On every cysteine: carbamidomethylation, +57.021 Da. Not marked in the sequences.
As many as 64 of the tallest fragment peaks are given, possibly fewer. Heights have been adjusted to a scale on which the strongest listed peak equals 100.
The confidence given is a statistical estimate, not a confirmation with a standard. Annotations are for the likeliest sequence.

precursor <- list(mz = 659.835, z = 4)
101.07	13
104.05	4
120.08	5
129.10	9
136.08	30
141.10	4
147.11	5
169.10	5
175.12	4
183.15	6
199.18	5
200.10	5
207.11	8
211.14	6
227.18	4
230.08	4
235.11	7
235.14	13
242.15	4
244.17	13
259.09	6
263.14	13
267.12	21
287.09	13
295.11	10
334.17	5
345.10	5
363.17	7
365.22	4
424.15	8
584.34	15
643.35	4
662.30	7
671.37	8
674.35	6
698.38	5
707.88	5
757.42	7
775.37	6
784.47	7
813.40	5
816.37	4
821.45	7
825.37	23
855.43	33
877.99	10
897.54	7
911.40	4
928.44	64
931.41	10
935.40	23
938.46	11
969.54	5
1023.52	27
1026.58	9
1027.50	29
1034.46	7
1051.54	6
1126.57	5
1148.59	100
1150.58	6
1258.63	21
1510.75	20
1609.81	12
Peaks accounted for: 1148.59: y9 | 928.44: b9 | 136.08: Imm-Y | 1027.50: b10 | 825.37: y6 | 1510.75: y12 | 584.34: b6 | 263.14: int. VY | 101.07: Imm-Q | 235.14: int. VY-CO | 1609.81: y13 | 938.46: y7 | 129.10: y1-H2O | 207.11: int. YA-CO | 662.30: y5 | 363.17: int. YAQ | 235.11: int. YA | 674.35: y11(2+) | 183.15: int. PL-CO | 1051.54: y8 | 211.14: int. PL | 334.17: int. VYA | 199.18: int. LI-CO | 147.11: y1 | 698.38: b7 | 1126.57: b11 | 813.40: b8 | 120.08: Imm-F | 200.10: int. AQ | 345.10: int. NDD | 169.10: b2-NH3 | 911.40: b9-NH3 | 230.08: int. ND | 227.18: int. LI | 141.10: b3-H2O(2+) | 365.22: y3
Best hit: KGIEGVNDDVVYAQPLIYCHFAK (99%)
PTMs: only the fixed ones; Elemental formula: C120H182N30O35S; Bond coverage: 14 of 22; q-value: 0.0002; Source protein: Male fertility factor kl5 (kl-5, Q5LJN5); Location: 2811-2833; Neutral mass: 2635.311 Da

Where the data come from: The sample was prepared from Drosophila melanogaster. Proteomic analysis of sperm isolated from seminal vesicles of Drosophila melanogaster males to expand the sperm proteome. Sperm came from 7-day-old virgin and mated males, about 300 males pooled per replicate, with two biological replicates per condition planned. Sample details: strain: w1118; material: sperm from seminal vesicles; time: 7 days old; medium: cornmeal medium. Digestion enzyme: trypsin. The spectra were recorded on Q Exactive.